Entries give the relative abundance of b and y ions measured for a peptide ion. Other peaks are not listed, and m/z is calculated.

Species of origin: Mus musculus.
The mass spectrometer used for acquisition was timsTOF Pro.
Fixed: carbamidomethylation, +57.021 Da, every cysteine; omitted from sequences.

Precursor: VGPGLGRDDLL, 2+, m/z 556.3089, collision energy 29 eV
360.213 630 y3
424.255 405 b5
481.277 65 b6
637.378 398 b7
688.362 999 y6
752.405 246 b8
801.446 970 y7
858.468 984 y8
867.432 565 b9
955.521 608 y9
980.516 340 b10
1012.542 376 y10

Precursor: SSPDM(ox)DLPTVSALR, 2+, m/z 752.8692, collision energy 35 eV
446.272 486 y4
646.388 791 y6
743.441 999 y7
762.297 666 b7
856.525 638 y8
971.552 305 y9
1059.466 652 b10

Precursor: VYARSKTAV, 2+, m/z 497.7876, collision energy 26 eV
334.176 775 b3
505.298 597 y5
577.309 537 b5
705.404 179 b6
732.436 597 y7
806.452 432 b7
877.489 716 b8
895.500 999 y8

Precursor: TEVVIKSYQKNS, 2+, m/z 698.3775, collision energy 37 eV
330.166 694 b3
348.188 550 y3
429.234 999 b4
476.246 449 y4
542.318 517 b5
639.310 449 y5
726.342 584 y6
757.445 466 b7
854.437 880 y7
920.509 152 b8
967.521 466 y8
1048.567 390 b9
1066.589 271 y9

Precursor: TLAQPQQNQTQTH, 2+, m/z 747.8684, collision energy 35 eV
385.183 755 y3
414.235 999 b4
486.231 382 y4
511.287 625 b5
614.289 366 y5
639.346 414 b6
728.332 455 y6
767.405 447 b7
856.391 300 y7
984.449 447 y8
1081.502 975 y9

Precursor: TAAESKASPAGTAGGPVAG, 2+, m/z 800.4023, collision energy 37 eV
343.198 252 y4
373.172 659 b4
400.219 692 y5
460.204 626 b5
528.278 461 y7
588.299 461 b6
659.336 527 b7
686.347 692 y9
746.368 626 b8
757.384 626 y10
854.437 637 y11
914.458 439 b10
971.479 483 b11
1072.527 999 b12